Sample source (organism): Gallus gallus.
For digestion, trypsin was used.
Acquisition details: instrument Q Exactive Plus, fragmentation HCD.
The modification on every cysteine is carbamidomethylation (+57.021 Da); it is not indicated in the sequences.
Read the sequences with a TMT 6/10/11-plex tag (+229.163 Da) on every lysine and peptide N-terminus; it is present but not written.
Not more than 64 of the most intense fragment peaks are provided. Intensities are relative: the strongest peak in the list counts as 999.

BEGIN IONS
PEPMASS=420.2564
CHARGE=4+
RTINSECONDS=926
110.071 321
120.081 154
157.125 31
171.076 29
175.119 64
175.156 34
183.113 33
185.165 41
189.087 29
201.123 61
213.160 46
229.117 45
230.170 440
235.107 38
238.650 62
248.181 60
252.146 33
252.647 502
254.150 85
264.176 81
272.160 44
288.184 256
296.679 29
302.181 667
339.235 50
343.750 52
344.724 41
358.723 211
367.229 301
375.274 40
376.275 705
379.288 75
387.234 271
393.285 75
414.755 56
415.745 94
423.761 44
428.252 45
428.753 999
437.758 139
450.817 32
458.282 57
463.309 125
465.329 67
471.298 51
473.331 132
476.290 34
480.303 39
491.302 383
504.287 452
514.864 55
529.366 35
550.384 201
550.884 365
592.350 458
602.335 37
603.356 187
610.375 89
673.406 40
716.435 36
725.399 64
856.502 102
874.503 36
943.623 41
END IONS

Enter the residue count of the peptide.
A total of 11 residues.

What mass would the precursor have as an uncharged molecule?
With 1.00728 as the proton mass, (m/z − 1.00728) × 4 = 1676.996 Da.

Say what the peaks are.
b6-H2O(2+) at 428.753 | y1 at 376.275 | b3(2+) at 302.181 | b2(2+) at 252.647 | y3 at 592.350 | b2 at 504.287 | whole tag at 230.170 | y2 at 491.302 | Imm-H at 110.071 | b1 at 367.229 | b5(2+) at 387.234 | b4(2+) at 358.723 | b3 at 603.356 | b6(2+) at 437.758 | b6-H2O at 856.502 | int(LGT-H2O) at 254.150 | int(VT) at 201.123 | a1 at 339.235 | int(VL) at 213.160 | int(LGT) at 272.160 | int(VL-CO) at 185.165 | y4-H2O at 673.406 | b4 at 716.435 | b6 at 874.503 | a2 at 476.290 | int(VT-H2O) at 183.113 | y3(2+) at 296.679

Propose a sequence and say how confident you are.
HHVLGTIVTDK
How sure: very strong

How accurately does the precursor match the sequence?
theoretical_mz=420.2568; error=-0.9 ppm.

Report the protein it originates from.
Prealbumin-like fold domain-containing protein (PM5, A0A8V0ZFY8), residues 655 to 665.

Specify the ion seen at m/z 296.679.
That's y3(2+) at m/z 296.679, in other words the last 3 residues (TDK), charge 2+.

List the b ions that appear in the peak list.
b1, b2, b3, b4, b5 and b6.